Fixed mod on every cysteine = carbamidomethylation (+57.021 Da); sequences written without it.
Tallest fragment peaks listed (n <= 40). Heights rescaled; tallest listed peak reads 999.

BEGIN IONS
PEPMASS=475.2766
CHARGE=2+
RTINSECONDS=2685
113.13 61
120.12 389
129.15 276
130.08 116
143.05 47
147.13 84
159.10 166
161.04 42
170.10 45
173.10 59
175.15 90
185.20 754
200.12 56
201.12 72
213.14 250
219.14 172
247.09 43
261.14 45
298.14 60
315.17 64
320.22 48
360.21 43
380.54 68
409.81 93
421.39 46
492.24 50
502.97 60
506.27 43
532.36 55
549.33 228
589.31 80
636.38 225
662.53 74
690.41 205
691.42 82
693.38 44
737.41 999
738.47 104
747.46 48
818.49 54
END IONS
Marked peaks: 175.15: y1; 421.39: y3; 492.24: y4; 549.33: y5; 636.38: y6; 737.41: y7; 213.14: b2; 532.36: y5-NH3; 360.21: y7-H2O++; 818.49: y8-H2O; 409.81: y8-H2O++; 185.20: a2; 747.46: a8; 120.12: immonium F; 738.47: y7 isotope
Suggested sequence: LVTSGAVFR [99%]
PTMs: none
Monoisotopic mass: 948.5393 Da
Precursor error: -0.7 ppm
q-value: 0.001

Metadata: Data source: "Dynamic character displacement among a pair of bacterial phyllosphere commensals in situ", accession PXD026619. The study's record names Rhizobium sp. Leaf68 and Sphingomonas sp. Leaf257. Cell pellets lysed in urea with sonication, reduced, alkylated, trypsin digested, C18 desalted; analysed by nanoUPLC on Orbitrap Fusion Tribrid, 3% ACN/0.1% FA resolubilization. Digested with trypsin. Precursors were fragmented using HCD; instrument: Orbitrap Fusion. Fragment m/z values are accurate only to about 0.5.